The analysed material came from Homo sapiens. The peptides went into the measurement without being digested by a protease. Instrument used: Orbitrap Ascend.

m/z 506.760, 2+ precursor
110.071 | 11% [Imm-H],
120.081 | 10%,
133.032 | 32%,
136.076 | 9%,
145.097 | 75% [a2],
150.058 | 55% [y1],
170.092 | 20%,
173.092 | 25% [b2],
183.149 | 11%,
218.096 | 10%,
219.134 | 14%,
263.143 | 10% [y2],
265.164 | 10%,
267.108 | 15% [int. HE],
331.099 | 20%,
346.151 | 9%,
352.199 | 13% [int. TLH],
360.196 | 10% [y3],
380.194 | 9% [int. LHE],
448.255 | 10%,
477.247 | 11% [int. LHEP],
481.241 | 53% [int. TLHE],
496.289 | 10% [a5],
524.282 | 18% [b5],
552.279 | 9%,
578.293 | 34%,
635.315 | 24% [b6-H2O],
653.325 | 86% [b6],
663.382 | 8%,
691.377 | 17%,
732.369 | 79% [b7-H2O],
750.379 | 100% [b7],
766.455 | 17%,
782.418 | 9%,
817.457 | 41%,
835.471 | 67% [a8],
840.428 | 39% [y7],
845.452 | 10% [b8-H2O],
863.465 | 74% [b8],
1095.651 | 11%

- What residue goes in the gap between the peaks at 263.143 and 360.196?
  A residue mass of 97.053, that of proline (P), matches the observed gap of 97.053.

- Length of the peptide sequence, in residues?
  Number of residues: 9.

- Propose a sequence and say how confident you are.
  TATLHEPIM (confidence 0.99)

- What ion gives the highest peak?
  mz=750.379; ion=b7; description=the first 7 residues (TATLHEP), charge 1+

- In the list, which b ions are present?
  b2, b5, b6, b7 and b8.

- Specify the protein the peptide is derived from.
  GTPase-activating protein and VPS9 domain-containing protein 1 (GAPVD1, Q14C86), residues 197 to 205.

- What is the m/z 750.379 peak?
  That peak, m/z 750.379, is b7: the first 7 residues (TATLHEP), charge 1+.